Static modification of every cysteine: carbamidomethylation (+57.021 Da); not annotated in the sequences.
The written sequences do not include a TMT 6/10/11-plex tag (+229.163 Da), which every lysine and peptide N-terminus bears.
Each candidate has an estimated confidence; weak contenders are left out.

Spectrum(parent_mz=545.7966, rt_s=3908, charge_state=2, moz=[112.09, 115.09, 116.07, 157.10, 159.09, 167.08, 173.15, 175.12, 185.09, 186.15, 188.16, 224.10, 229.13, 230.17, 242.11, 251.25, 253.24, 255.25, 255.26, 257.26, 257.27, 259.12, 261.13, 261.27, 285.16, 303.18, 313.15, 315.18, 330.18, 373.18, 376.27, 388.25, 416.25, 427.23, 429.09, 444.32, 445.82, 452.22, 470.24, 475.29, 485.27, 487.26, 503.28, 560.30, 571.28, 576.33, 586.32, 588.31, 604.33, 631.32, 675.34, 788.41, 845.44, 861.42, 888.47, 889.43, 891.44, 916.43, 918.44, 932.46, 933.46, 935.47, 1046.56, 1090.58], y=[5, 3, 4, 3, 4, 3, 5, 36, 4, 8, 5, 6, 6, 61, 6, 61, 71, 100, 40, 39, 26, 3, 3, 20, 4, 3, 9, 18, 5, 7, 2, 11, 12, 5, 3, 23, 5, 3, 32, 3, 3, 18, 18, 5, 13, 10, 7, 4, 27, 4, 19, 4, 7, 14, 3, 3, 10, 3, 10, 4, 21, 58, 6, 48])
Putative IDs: {"WSTPSGAR": "near certain, 99%"}
Molecular formula: C45[13C]4H76N13[15N]O14
Calculated mass: 1089.5770 Da
Bond coverage: 6 of 7
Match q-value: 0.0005
Order not fixed by the main ion series: P4-S5
Peak labels:
y1: 175.12
y3: 303.18
y5: 487.26
y6: 588.31
y7: 675.34
b1: 416.25
b2: 503.28
b3: 604.33
b5: 788.41
b6: 845.44
y2-NH3: 229.13
y4-NH3: 373.18
y5-NH3: 470.24
y6-NH3: 571.28
b2-H2O: 485.27
b3-H2O: 586.32
a1: 388.25
a2: 475.29
a3: 576.33
prec: 1090.58
int PSG-H2O: 224.10
int PSG: 242.11
int PSGA: 313.15
imm(R-NH3): 112.09
imm(W): 159.09
tag ion: 230.17

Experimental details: In terms of species, the sample is from Cyprinodon variegatus. Conditions of this sample: run type: fraction series; material: liver; sex: male; TMT mix: 5 ethinyl estradiol 100 ng/L pools and 5 solvent control (DMSO) pools; time: 7 days exposure. Proteins were subjected to digestion with trypsin. Instrument used: LTQ Orbitrap Elite.